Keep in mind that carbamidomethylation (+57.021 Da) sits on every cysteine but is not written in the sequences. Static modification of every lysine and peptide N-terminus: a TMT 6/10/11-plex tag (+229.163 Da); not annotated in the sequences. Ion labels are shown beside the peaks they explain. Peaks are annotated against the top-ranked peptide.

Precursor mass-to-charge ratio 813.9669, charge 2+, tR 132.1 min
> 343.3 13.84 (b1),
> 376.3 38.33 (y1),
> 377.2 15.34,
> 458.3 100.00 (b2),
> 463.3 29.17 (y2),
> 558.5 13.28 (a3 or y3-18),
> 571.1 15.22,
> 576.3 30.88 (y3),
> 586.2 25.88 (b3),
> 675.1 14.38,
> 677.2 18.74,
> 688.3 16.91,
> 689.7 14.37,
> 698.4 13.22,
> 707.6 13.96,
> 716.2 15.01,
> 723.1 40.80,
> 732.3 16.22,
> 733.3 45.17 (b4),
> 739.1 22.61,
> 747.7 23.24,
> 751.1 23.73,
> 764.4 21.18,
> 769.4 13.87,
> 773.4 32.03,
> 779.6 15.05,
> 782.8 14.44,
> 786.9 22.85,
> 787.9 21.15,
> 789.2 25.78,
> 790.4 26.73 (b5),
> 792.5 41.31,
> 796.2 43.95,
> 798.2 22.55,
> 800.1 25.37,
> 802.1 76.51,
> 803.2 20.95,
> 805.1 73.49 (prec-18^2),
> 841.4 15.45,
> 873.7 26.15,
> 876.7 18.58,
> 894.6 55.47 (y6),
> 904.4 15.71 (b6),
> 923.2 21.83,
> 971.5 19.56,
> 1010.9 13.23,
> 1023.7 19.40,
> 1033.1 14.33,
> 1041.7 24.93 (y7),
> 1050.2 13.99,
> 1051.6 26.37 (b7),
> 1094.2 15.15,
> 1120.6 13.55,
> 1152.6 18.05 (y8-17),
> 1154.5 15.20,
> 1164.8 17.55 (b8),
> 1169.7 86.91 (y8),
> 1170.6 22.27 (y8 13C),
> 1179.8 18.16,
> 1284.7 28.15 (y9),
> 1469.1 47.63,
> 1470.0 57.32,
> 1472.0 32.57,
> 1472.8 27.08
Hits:
1. LDQFGNFLSK	99%
Mods: only the fixed ones | Precursor error: +0.6 ppm | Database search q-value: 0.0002 | Observed mass: 1625.919 Da

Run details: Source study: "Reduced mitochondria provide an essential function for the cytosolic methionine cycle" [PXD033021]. Source species: Paratrimastix pyriformis. The digesting enzyme was trypsin. Peptides were fragmented with CID and the spectra were recorded on Orbitrap Fusion. Expect fragment mass errors of up to 0.5 m/z.